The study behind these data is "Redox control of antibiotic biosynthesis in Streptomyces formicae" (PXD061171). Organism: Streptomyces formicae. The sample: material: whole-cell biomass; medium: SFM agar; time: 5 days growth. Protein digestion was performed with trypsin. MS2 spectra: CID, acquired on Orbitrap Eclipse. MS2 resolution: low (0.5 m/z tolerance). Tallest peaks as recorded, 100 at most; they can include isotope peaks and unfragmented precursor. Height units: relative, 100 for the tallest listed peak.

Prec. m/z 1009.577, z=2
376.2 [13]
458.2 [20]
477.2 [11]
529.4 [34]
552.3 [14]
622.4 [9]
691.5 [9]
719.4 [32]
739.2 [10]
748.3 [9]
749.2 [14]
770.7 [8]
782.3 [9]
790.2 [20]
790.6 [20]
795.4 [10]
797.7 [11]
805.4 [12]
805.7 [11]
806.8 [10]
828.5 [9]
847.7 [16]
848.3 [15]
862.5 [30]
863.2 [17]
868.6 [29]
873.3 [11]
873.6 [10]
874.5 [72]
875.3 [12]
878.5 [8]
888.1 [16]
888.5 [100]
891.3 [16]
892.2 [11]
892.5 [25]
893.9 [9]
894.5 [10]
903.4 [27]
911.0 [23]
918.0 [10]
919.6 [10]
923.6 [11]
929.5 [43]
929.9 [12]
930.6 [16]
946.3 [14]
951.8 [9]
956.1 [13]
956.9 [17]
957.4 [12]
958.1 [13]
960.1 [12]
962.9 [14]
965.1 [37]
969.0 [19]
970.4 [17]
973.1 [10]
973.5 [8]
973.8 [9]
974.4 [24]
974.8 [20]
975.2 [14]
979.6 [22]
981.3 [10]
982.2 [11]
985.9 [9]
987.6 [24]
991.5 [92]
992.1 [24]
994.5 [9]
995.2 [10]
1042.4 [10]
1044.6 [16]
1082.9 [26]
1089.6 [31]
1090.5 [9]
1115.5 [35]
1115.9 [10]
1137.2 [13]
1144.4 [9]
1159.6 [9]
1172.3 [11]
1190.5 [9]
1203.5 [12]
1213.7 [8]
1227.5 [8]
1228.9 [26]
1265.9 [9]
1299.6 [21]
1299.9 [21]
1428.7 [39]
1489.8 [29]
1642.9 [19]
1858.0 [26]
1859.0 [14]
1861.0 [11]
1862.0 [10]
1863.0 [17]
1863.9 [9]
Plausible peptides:
* (tmtpro)-ATLEAIADTALDALAVR [99%]
Mods: a TMTpro tag on the N-terminus; Formula: C82[13C]7H153N21[15N]2O29; Monoisotopic mass: 2017.1380 Da; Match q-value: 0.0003; Measured neutral mass: 2017.139 Da
Fragment ions: [(929.5, "y9"), (1428.7, "y14"), (1115.5, "y11"), (529.4, "y5"), (719.4, "b4"), (1089.6, "b8"), (1489.8, "b12"), (903.4, "b6"), (974.4, "b7"), (1299.6, "y13"), (790.6, "b5"), (458.2, "y4"), (1642.9, "y16"), (1044.6, "y10"), (376.2, "b1"), (477.2, "b2"), (828.5, "y8"), (691.5, "a4"), (1190.5, "b9"), (1090.5, "b8 isotope")]